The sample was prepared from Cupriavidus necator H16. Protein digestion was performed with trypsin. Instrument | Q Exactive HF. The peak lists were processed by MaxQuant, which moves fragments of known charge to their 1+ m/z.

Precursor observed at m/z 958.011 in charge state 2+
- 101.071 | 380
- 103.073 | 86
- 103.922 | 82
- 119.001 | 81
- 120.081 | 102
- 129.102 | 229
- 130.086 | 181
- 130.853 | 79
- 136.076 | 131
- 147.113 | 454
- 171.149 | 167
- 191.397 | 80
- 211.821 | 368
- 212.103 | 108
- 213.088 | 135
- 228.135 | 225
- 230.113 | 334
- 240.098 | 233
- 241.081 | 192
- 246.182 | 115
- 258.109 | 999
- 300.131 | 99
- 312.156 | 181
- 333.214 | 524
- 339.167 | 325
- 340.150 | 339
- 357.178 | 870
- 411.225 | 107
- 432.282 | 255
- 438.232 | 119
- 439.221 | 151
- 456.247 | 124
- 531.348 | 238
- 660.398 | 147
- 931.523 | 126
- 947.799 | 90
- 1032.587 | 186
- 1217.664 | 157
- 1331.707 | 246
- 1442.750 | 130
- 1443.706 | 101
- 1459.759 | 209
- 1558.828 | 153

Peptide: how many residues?
Residues: 18.

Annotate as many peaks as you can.
101.071 → a1
129.102 → y1-H2O
130.086 → y1-NH3
147.113 → y1
228.135 → internal VQ
230.113 → a2
240.098 → b2-H2O
241.081 → b2-NH3
246.182 → y2
258.109 → b2
300.131 → internal QNG
333.214 → y3
339.167 → b3-H2O
340.150 → b3-NH3
357.178 → b3
432.282 → y4
438.232 → b4-H2O
439.221 → b4-NH3
456.247 → b4
531.348 → y5
660.398 → y6
1032.587 → y10
1217.664 → y12
1331.707 → y13
1442.750 → y14-NH3
1459.759 → y14
1558.828 → y15

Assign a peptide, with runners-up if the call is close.
QEVVQNGQTGTIEVVSVK
Chance of being right: 99%

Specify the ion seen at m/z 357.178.
The peak at m/z 357.178 is assigned to b3, which represents the first 3 residues (QEV), charge 1+.

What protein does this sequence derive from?
Membrane protein (H16_A0993, Q0KCY5), residues 251 to 268.

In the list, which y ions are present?
y1, y2, y3, y4, y5, y6, y10, y12, y13, y14 and y15.